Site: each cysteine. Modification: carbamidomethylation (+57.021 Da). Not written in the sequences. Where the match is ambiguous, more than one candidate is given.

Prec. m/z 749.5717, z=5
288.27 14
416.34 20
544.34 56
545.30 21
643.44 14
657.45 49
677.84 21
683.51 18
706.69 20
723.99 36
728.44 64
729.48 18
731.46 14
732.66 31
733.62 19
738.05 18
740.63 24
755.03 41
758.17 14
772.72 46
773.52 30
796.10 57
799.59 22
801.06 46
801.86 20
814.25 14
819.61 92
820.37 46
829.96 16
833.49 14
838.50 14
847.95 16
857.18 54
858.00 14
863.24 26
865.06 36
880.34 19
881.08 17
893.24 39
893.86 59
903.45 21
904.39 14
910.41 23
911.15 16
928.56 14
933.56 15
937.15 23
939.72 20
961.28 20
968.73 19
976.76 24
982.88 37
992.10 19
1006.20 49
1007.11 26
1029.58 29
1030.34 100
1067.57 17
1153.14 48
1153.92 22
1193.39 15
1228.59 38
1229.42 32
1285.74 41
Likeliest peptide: LADDVDLEQVAQETHGHVGADLAALCSEAALQQIR
Confidence in the match: 90%
Modified residues: only the fixed ones
Chemical formula: C157H255N47O57S
Measured neutral mass: 3742.822 Da
Residues the ladder does not order: L1-V18, G19-A20, D21-A23, C26-S27, I34-R35
Marked peaks:
* 819.61 = b(24)+++
* 728.44 = y(6)
* 893.86 = y(17)++
* 796.10 = b(23)+++
* 544.34 = y(4)
* 857.18 = b(25)+++
* 1006.20 = b(29)+++
* 657.45 = y(5)
* 1153.14 = b(33)+++
* 1228.59 = b(24)++
* 799.59 = y(7)
* 545.30 = y(4) isotope
* 416.34 = y(3)
* 939.72 = b(27)+++
* 729.48 = y(6) isotope
* 829.96 = y(15)++
* 1193.39 = b(23)++
* 928.56 = y(8)
* 288.27 = y(2)

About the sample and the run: Sample: Magallana gigas. Recorded for this sample: material: gill mitochondria; extract: phosphoprotein-enriched mitochondrial proteins. Cleaved with trypsin. Fragmentation was carried out by CID. Fragment tolerance: 0.5 m/z.